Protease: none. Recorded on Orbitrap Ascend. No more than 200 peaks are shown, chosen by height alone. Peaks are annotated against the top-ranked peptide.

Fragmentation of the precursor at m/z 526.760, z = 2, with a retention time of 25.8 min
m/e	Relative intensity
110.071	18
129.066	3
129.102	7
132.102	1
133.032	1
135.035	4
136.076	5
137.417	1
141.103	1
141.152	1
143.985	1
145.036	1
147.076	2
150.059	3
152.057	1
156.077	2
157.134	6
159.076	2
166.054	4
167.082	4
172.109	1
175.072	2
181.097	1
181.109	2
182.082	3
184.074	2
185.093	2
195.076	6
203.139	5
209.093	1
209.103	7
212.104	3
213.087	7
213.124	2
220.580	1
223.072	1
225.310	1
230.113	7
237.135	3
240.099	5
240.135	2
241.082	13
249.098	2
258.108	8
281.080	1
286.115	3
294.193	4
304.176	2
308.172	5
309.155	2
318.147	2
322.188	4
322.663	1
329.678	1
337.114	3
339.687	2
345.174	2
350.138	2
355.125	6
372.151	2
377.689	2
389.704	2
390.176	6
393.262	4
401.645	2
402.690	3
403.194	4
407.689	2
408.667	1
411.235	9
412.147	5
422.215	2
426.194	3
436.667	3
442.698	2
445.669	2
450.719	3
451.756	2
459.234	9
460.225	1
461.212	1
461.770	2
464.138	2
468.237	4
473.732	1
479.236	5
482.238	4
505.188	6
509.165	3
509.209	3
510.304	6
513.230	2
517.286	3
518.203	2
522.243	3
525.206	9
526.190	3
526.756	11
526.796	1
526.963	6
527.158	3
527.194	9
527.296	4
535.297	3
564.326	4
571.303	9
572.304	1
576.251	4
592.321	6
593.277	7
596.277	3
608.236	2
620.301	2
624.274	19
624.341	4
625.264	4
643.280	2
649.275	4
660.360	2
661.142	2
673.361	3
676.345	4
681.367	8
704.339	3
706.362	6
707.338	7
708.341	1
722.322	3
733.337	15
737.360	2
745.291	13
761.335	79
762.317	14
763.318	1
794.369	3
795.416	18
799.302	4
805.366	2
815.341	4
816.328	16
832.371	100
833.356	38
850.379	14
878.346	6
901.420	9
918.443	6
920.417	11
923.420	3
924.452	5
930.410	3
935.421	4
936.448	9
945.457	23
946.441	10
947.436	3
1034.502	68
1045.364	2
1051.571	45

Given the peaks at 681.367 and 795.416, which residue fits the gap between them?
For a gap of 114.049, the match is asparagine (N), with residue mass 114.043.

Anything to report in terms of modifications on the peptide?
No, none to report.

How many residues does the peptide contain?
10 residues in total.

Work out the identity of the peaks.
y2 +IA at 203.139, y4 +HA at 411.235, y5 +V at 510.304, y6 +N at 624.341, y7 +G at 681.367, y8 +N at 795.416, y9 +E at 924.452, b2 +QE at 258.108, b3 +N at 372.151, b7²⁺ at 390.176, b8 +A at 850.379, b9²⁺ +I at 482.238, b2-H2O at 240.099, b2-NH3 at 241.082, b3-NH3 at 355.125, b4-NH3 at 412.147, b6-H2O at 624.274, b6-NH3 at 625.264, b7-H2O at 761.335, b7-NH3 at 762.317, b8-H2O at 832.371, b8-NH3 at 833.356, b9-H2O at 945.457, b9-NH3 at 946.441, a2 at 230.113, precursor²⁺ at 526.756, HA-CO internal at 181.109, HA internal at 209.103, VH internal at 237.135, NGN internal at 286.115, VHA internal at 308.172, HAI internal at 322.188, NVHA internal at 422.215, imm H at 110.071, b7-NH3 isotope at 763.318, b9-NH3 isotope at 947.436

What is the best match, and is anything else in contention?
QENGNVHAIA
Conf.: 0.99

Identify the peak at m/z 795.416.
m/z: 795.416 | Ion: y8 | Description: the last 8 residues (NGNVHAIA), charge 1+

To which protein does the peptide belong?
Amphiregulin (AREG, P15514), residues 243 to 252.